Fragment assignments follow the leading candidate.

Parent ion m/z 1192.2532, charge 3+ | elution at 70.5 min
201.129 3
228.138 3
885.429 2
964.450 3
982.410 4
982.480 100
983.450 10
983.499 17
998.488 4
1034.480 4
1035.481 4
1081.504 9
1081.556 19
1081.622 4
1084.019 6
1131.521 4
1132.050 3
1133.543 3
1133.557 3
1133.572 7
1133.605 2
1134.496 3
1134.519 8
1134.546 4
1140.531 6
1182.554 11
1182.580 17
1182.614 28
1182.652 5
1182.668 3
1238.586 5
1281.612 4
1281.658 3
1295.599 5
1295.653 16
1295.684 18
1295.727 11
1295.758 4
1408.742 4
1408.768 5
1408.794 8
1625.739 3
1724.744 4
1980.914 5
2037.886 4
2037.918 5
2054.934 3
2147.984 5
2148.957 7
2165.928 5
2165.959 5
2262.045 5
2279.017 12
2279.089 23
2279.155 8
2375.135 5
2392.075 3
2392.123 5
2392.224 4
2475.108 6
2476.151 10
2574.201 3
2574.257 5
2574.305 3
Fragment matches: 228.138 (b(2)) | 885.429 (y(7)) | 964.450 (b(9)) | 982.480 (y(8)) | 1035.481 (b(10)) | 1081.556 (y(9)) | 1131.521 (b(21)-18^2) | 1134.546 (b(11)) | 1140.531 (b(21)^2) | 1182.614 (y(10)) | 1238.586 (b(23)-18^2) | 1281.612 (b(12)) | 1295.684 (y(11)) | 1408.768 (y(12)) | 1625.739 (b(15)) | 2148.957 (b(20)-18) | 2262.045 (b(21)-18) | 2375.135 (b(22)-18) | 2476.151 (b(23)-18)
Likeliest peptide: VQVVNHN[Deamidated]GDAVFDDNVEQGQLLTVPQNFAFMK
Match confidence: 0.65
Runners-up: VQVVN[Deamidated]HNGDAVFDDNVEQGQLLTVPQNFAFMK [0.15]; something else [0.20]
These differ only in where the modification sits.
Measured neutral mass: 3573.738 Da

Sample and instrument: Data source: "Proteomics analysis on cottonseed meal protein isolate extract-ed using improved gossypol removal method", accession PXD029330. The sample derives from Gossypium hirsutum. For digestion, trypsin was used. The peptides were measured on TripleTOF 6600.